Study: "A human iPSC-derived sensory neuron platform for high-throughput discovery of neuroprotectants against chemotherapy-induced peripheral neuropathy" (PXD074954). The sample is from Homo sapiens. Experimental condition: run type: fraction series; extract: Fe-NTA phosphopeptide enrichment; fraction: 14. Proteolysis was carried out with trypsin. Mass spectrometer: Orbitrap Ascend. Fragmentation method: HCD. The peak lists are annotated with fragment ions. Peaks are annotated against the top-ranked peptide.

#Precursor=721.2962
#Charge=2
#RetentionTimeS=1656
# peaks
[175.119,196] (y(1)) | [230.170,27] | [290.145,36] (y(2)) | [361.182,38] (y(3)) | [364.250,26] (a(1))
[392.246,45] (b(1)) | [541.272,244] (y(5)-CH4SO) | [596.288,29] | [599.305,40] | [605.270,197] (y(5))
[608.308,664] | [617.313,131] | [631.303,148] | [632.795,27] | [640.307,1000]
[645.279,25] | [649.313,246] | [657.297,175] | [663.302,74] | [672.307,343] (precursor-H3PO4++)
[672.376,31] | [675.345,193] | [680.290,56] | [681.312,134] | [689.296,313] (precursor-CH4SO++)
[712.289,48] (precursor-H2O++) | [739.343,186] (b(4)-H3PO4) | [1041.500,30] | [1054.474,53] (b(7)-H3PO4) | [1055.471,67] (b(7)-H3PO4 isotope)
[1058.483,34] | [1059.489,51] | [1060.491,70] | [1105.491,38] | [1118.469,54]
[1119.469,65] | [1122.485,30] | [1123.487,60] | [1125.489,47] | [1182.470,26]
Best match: (+304.21)-SM(+15.99)MS(+79.97)PM(+15.99)ADR
Conf.: moderate
Runners-up: (+304.21)-SMM(+15.99)S(+79.97)PM(+15.99)ADR, very weak
Species: Homo sapiens